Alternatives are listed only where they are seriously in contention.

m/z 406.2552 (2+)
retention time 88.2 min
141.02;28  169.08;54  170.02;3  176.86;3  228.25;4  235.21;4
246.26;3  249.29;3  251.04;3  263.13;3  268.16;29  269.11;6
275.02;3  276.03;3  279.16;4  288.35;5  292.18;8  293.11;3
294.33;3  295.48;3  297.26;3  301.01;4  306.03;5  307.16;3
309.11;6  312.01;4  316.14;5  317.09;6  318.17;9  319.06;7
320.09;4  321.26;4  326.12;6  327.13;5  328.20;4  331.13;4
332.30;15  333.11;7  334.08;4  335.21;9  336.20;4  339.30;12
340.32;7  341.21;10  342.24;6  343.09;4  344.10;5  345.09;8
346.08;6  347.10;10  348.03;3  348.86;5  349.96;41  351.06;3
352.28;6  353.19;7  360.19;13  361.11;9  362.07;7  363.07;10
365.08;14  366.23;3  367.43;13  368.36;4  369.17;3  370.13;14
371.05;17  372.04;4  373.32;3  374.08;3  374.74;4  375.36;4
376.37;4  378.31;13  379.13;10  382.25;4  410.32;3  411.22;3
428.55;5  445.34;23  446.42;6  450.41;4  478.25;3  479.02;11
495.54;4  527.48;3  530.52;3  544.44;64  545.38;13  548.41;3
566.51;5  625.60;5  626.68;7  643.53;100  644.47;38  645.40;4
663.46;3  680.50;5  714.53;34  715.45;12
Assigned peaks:
m/z 643.53: y6
m/z 544.44: y5
m/z 169.08: b2
m/z 644.47: y6 iso1
m/z 714.53: y7
m/z 268.16: b3
m/z 445.34: y4
m/z 367.43: b4
m/z 545.38: y5 iso1
m/z 339.30: a4
m/z 715.45: y7 iso1
m/z 446.42: y4 iso1
m/z 680.50: b7
m/z 566.51: b6
m/z 368.36: b4 iso1
m/z 228.25: y2-H2O
m/z 548.41: b6-H2O
m/z 663.46: b7-NH3
m/z 246.26: y2
Sequences that fit: {"PAVVKANL": "99%"}
Chemical formula: C37H66N10O10; Monoisotopic mass: 810.4963 Da; Explained intensity: 45%; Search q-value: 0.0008; Protein: Enolase 1-1 (eno101, P40370); Organism: Schizosaccharomyces pombe; Order not shown by the fragments: K5-A6

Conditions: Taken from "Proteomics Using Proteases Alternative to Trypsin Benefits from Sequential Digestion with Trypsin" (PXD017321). Derived from Schizosaccharomyces pombe OY26. Sample conditions: strain: oy26; material: whole cell lysate; extract: in-gel digest with AspN. Digestion enzyme: Asp-N. Run on LTQ Orbitrap Elite, fragmented with CID. Fragment m/z values are accurate only to about 0.5.